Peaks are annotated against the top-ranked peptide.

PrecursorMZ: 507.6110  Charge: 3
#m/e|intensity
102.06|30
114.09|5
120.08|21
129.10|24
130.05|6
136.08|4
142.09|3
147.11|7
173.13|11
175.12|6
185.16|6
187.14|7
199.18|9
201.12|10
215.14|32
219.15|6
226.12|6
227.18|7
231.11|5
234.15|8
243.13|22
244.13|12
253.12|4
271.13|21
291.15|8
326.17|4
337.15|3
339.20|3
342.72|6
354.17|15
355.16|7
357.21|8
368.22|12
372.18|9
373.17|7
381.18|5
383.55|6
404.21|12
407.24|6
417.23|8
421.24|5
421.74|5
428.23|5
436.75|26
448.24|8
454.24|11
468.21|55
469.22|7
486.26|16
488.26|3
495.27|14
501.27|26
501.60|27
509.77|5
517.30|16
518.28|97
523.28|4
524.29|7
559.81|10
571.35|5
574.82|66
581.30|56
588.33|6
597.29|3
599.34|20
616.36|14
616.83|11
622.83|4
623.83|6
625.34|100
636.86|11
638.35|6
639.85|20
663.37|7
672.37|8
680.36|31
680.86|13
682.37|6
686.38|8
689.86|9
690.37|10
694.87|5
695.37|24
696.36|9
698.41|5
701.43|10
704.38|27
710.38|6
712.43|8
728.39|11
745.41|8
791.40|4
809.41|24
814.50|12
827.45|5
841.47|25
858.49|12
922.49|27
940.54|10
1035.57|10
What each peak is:
- 147.11: y1 +K
- 234.15: y2 +S
- 381.18: y3 +M[Oxidation]
- 468.21: y4 +S
- 581.30: y5 +L
- 291.15: y5²⁺
- 680.36: y6 +V
- 809.41: y7 +E
- 922.49: y8 +L
- 1035.57: y9 +I
- 639.85: y11²⁺ +DK
- 704.38: y12²⁺ +E
- 243.13: b2 +IE
- 486.26: b4 +DK
- 599.34: b5 +I
- 712.43: b6 +L
- 841.47: b7 +E
- 421.24: b7²⁺
- 940.54: b8 +V
- 129.10: y1-H2O
- 404.21: y4-CH4SO
- 517.30: y5-CH4SO
- 616.36: y6-CH4SO
- 745.41: y7-CH4SO
- 791.40: y7-H2O
- 858.49: y8-CH4SO
- 672.37: y12-CH4SO²⁺
- 695.37: y12-H2O²⁺
- 215.14: a2
- 571.35: a5
- 173.13: internal LS-CO
- 199.18: internal IL-CO
- 201.12: internal LS
- 227.18: internal IL
- 244.13: internal DK
- 355.16: internal EDK-H2O
- 357.21: internal DKI
- 373.17: internal EDK
- 102.06: imm(E)
- 421.74: b7²⁺ isotope
- 469.22: y4 isotope
Candidates, best first:
  IEDKILEVLSM[Oxidation]SK [90%]
Formula: C66H117N15O23S
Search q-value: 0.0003
Measured neutral mass: 1519.811 Da
Termini: one end was not made by the enzyme
Order not shown by the fragments: D3-K4

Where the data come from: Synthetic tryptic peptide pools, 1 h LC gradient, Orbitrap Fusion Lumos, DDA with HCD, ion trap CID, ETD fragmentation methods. Sample details: run type: standard; material: synthetic tryptic peptide pool. MS2 fragmentation method: HCD. No biological sample was used; the peptides were synthesised.